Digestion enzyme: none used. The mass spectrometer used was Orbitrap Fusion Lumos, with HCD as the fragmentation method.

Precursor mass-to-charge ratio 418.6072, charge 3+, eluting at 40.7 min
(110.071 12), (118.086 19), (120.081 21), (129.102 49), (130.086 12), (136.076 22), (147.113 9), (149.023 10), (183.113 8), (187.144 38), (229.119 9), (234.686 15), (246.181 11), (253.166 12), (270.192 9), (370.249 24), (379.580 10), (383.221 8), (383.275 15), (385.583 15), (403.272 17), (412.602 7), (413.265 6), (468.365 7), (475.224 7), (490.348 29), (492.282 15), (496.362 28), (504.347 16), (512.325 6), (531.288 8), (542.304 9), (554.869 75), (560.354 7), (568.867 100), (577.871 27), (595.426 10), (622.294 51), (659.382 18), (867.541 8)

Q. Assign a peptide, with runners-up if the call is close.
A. IRLLVKRGAEV (99%)

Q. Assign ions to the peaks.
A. 118.086: y_1, 229.119: y_2-H2O, 253.166: b_2-NH3, 270.192: b_2, 383.275: b_3, 412.602: prec-H2O+++, 413.265: int. KRGA, 468.365: a_4, 496.362: b_4, 504.347: b_9++, 531.288: y_5, 560.354: b_10-NH3++, 568.867: b_10++, 595.426: b_5, 659.382: y_6

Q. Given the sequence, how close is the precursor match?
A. m/z (calc) = 418.6066; error = +1.5 ppm.

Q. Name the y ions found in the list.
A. y1, y5 and y6.

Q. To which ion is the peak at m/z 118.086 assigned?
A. The ion at m/z 118.086 is y_1, corresponding to the last residue (V), charge 1+.